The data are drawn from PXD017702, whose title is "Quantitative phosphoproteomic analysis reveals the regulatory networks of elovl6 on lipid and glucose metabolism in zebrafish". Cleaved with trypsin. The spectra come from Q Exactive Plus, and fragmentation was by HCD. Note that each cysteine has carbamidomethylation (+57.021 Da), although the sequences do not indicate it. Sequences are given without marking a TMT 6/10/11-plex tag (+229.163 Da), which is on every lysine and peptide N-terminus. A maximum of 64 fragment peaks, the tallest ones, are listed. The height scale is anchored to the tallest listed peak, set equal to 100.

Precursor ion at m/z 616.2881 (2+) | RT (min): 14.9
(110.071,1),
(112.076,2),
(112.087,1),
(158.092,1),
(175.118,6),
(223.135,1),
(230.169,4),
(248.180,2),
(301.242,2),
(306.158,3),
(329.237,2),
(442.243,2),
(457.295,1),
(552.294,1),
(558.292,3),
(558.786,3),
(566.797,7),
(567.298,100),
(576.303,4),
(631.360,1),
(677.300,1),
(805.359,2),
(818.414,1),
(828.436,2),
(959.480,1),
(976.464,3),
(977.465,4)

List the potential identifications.
VQSSQS[Phospho]MR
Confidence in the match: 90%
Alternatives: nothing close

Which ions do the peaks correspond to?
y1 at 175.118, y2 at 306.158, b1 at 329.237, b2 at 457.295, b4 at 631.360, y1-NH3 at 158.092, y6-H3PO4 at 677.300, y7-H3PO4 at 805.359, b6-H3PO4 at 828.436, b7-H3PO4 at 959.480, a1 at 301.242, prec-H3PO4 2+ at 567.298, immonium R-NH3 at 112.087, intact tag at 230.169

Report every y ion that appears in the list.
y1 and y2.

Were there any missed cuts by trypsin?
No, none.